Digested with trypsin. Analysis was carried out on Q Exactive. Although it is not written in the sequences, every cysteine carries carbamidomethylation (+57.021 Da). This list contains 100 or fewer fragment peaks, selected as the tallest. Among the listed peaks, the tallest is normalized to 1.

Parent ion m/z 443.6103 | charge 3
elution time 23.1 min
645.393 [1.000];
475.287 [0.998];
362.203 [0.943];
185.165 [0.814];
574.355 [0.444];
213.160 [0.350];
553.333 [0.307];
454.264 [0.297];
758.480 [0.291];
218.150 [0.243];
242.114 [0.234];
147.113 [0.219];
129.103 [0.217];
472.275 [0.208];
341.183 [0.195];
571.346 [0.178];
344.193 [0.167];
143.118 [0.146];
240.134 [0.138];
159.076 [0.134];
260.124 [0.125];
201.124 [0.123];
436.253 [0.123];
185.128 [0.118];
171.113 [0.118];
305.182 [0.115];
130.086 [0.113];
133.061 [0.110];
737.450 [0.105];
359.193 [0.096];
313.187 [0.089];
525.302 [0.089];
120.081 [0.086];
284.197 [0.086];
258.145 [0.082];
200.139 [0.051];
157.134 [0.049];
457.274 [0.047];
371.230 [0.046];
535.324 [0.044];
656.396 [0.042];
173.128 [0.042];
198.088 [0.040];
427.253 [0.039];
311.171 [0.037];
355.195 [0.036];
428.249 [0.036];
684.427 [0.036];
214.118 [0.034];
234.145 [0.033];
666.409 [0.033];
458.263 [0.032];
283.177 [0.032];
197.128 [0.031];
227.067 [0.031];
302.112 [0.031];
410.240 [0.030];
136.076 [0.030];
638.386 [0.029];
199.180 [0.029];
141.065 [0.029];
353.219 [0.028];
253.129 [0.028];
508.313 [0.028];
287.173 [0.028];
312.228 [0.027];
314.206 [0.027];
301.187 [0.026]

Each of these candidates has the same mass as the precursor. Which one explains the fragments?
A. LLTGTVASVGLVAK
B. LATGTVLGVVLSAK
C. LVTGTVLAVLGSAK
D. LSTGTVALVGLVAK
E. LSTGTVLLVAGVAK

Candidate C, LVTGTVLAVLGSAK.

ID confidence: high, 99%
Assignments: y1-H2O = 129.10, y1-NH3 = 130.09, internal-TG-H2O = 141.07, internal-AV-CO = 143.12, y1 = 147.11, internal-LA-CO = 157.13, internal-TG = 159.08, internal-AV = 171.11, internal-LA = 185.13, a2 = 185.17, y2-H2O = 200.14, y2-NH3 = 201.12, b2 = 213.16, y2 = 218.15, internal-VTG-H2O = 240.13, internal-TGT-H2O = 242.11, internal-VTG = 258.15, internal-TGT = 260.12, internal-VLA = 284.20, y3-H2O = 287.17, y3 = 305.18, b3 = 314.21, y4-H2O = 344.19, b4-H2O = 353.22, internal-VTGT = 359.19, y4 = 362.20, b4 = 371.23, b5-H2O = 454.26, y5-H2O = 457.27, y5-NH3 = 458.26, b5 = 472.28, y5 = 475.29, y11++ = 508.31, b6-H2O = 553.33, b6 = 571.35, y6 = 574.36, y7 = 645.39, b7 = 684.43, b8-H2O = 737.45, y8 = 758.48